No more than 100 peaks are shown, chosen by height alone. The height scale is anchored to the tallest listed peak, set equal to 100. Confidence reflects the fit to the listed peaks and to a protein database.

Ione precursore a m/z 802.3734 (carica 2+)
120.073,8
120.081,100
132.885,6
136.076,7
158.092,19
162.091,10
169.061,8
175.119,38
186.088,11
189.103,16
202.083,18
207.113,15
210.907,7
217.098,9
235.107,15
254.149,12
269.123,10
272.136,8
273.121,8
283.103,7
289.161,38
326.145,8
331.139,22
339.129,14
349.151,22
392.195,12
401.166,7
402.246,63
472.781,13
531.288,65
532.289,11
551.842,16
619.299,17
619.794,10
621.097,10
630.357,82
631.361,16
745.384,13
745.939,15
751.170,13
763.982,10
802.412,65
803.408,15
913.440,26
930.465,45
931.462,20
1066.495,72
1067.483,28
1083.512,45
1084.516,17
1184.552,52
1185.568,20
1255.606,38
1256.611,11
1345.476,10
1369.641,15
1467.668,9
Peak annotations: F immonium = 120.081 | y5 = 630.357 | y9-NH3 = 1066.495 | y4 = 531.288 | y3 = 402.246 | y9 = 1083.512 | y8 = 930.465 | y1 = 175.119 | y11 = 1255.606 | y2 = 289.161 | y8-NH3 = 913.440 | b3-H2O = 331.139 | b3 = 349.151 | y8 iso1 = 931.462 | y1-NH3 = 158.092 | internal SN = 202.083 | y11-H2O++ = 619.299 | y9 iso1 = 1084.516 | y5 iso1 = 631.361 | a2 = 207.113 | b2 = 235.107 | y12 = 1369.641 | y6 = 745.384 | y11 iso1 = 1256.611 | y4 iso1 = 532.289 | internal NA = 186.088 | b2-H2O = 217.098 | internal ATH(+15.99) = 326.145 | y2-NH3 = 272.136 | internal SNA = 273.121 | internal GDVE = 401.166
Proposed sequence: FSNATH(+15.99)QGDVELNR
How sure: 0.90
Modified residues: oxidation on H6 | Calculated monoisotopic mass: 1602.7386 Da | Share of listed intensity explained: 69% | Backbone bonds with an ion: 10 of 13 | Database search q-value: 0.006 | From protein: 3-hydroxyacyl-CoA dehydrogenase (GCM10007049_11080, A0A918PRJ7) | Protein positions: 636-649 | Species: Echinicola pacifica | Order not shown by the fragments: F1-S2, A4-T5, Q7-G8

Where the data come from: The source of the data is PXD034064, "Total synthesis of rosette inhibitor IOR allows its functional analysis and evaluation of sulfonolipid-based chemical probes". The protease used was trypsin.